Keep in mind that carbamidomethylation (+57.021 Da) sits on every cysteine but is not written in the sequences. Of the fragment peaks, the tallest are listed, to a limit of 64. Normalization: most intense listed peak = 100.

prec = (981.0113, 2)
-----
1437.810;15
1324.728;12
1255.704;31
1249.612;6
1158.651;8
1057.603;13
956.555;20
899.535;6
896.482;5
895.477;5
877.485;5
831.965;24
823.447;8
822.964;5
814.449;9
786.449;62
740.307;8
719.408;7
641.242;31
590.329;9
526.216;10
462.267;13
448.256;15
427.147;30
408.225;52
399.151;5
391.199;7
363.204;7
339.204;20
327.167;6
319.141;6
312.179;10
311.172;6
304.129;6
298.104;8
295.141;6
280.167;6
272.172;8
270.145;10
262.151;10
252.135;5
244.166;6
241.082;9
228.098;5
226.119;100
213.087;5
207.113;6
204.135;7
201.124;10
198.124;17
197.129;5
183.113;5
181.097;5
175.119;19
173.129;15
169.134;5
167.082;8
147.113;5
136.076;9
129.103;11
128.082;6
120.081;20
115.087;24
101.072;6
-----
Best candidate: SLPQLS(ph)PTTGLPVQSLSR - high
Chemical formula: C82H142N23O30P | Calculated monoisotopic mass: 1960.0031 Da | Precursor error: +2.5 ppm | Backbone bonds with an ion: 11 of 17 | Source protein: DH domain-containing protein (NCU10282, A7UW66) | Position in protein: 461-478 | Protein's organism: Neurospora crassa
Peak assignments: int PQ (226.119), y7 (786.449), b4-H2O (408.225), y12 (1255.704), y16-H3PO4(2+) (831.965), y9 (956.555), int LPQ (339.204), y1 (175.119), int PQ-CO (198.124), a2 (173.129), y14-H3PO4 (1437.810), y10 (1057.603), y4 (462.267), y13-H3PO4 (1324.728), b2 (201.124), y2 (262.151), y5 (590.329), y11 (1158.651), y14-H3PO4(2+) (719.408), imm. Q (101.072), y8 (899.535), b3-H2O (280.167), int PV (197.129), b2-H2O (183.113), int PV-CO (169.134)

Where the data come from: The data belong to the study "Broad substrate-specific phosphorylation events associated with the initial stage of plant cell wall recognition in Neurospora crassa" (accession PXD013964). The sample was prepared from Neurospora crassa. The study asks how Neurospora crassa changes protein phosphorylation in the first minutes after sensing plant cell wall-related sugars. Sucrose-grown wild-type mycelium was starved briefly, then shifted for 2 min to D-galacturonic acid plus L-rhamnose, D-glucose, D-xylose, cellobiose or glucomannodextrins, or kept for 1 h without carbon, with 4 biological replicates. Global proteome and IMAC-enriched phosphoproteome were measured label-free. Recorded for this sample: strain: FGSC 2489; genotype: wild type; medium: Vogel's salts, pre-grown on 2% sucrose; treatment: glucomannodextrins; dose: 2 mM; time: 2 minute; extract: IMAC phosphopeptide enrichment. For digestion, trypsin was used. Note that the instrument was Q Exactive.